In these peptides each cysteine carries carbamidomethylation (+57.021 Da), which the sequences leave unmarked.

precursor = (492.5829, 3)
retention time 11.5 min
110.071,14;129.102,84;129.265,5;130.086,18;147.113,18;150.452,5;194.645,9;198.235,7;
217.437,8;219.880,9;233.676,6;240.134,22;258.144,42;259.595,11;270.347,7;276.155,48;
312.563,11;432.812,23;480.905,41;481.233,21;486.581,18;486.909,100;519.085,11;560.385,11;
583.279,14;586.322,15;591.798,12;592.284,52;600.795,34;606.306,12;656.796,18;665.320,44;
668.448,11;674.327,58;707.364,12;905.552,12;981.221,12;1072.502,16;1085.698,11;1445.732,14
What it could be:
1. KERPEETSKDEK (very strong, 99%)
Molecular formula: C60H102N18O25
Calculated mass: 1474.7264 Da
Precursor error: +0.4 ppm
Share of listed intensity explained: 66%
Precursor neutral mass: 1474.727 Da
Residues the ladder does not order: R3-E6, S8-D10
Identified fragments: 147.113: y1, 276.155: y2, 606.306: y5, 707.364: y6, 674.327: y11++, 258.144: b2, 600.795: b10++, 665.320: b11++, 129.102: y1-H2O, 130.086: y1-NH3, 240.134: b2-H2O, 591.798: b10-H2O++, 592.284: b10-NH3++, 656.796: b11-NH3++, 486.581: precursor-H2O+++, 486.909: precursor-NH3+++

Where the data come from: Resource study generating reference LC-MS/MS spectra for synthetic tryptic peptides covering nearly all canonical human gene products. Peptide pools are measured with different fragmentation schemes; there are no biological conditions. Conditions of this sample: run type: standard. Frag. method: HCD. Origin: chemical peptide synthesis.